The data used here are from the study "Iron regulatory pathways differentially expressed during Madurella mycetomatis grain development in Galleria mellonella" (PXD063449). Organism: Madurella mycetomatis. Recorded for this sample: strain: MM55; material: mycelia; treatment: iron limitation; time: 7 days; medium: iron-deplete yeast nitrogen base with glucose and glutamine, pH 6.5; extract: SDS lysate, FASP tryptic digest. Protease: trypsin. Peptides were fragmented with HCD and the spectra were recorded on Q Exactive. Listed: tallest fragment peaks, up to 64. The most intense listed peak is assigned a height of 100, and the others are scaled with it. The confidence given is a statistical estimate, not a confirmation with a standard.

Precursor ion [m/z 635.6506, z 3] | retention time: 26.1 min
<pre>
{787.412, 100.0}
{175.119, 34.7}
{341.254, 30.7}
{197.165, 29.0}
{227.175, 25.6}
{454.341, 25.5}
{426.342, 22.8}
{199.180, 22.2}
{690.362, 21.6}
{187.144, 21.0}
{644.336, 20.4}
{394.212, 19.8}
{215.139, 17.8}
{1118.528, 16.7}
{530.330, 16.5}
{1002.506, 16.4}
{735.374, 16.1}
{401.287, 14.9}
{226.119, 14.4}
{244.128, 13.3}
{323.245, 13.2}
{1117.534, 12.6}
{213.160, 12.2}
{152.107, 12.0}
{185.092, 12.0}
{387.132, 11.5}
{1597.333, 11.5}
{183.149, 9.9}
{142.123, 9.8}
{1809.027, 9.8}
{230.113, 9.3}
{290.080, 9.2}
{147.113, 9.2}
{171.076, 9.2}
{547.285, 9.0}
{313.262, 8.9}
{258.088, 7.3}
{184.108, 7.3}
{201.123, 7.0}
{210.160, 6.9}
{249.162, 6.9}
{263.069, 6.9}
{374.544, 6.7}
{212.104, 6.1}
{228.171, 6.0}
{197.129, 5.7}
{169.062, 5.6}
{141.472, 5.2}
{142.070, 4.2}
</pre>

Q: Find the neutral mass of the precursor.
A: The expression (m/z − 1.00728) × 3 evaluates to 1903.930 Da.

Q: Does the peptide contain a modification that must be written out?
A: Reportable modification: yes; carbamidomethylation on C12.

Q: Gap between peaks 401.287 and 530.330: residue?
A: The peaks are 129.043 apart, matching glutamate (E) with residue mass 129.043.

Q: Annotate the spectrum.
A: 175.119 = y1, 401.287 = y3, 530.330 = y4, 690.362 = y5, 787.412 = y6, 394.212 = y6++, 1002.506 = y8, 1117.534 = y9, 215.139 = b2, 1118.528 = b10, 197.129 = b2-H2O, 187.144 = a2, 387.132 = internal PC[Carbamidomethyl]E

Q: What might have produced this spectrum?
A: LTQTTDKDTNPC[Carbamidomethyl]EIIR
Certainty: 0.99
Competing matches: none found

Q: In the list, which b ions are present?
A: b2 and b10.

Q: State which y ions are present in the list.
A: y1, y3, y4, y5, y6, y8 and y9.